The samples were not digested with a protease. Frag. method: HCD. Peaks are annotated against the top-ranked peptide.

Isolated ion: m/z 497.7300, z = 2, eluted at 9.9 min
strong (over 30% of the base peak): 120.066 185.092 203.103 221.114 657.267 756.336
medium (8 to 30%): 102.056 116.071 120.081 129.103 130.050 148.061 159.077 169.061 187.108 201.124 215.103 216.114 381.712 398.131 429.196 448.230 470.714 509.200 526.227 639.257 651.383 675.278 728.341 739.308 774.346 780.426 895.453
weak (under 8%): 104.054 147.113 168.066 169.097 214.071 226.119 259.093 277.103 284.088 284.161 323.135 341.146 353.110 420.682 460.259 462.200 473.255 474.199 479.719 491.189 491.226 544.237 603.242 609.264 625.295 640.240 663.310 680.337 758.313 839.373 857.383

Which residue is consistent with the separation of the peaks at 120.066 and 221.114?
The distance between the peaks is 101.048, which fits the residue mass of threonine (T), 101.048.

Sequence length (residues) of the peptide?
The peptide has 9 residues.

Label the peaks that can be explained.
{"y1": 120.066, "y2": 221.114, "b5": 544.237, "b6": 675.278, "b7": 774.346, "y2-H2O": 203.103, "b2-H2O": 169.061, "b3-H2O": 284.088, "b4-H2O": 398.131, "b5-H2O": 526.227, "b6-H2O": 657.267, "b7-H2O": 756.336, "b8-H2O": 857.383, "b8-H2O++": 429.196, "a1": 102.056, "a2": 159.077, "internal VT": 201.124, "internal KMVT": 460.259, "internal NKMV": 473.255, "M immonium": 104.054}

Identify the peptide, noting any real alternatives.
EGDNKMVTT
Certainty: 0.99

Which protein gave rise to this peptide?
Fatty acid-binding protein, liver (Fabp1, P12710), residues 86 to 94.

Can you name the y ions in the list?
y1 and y2.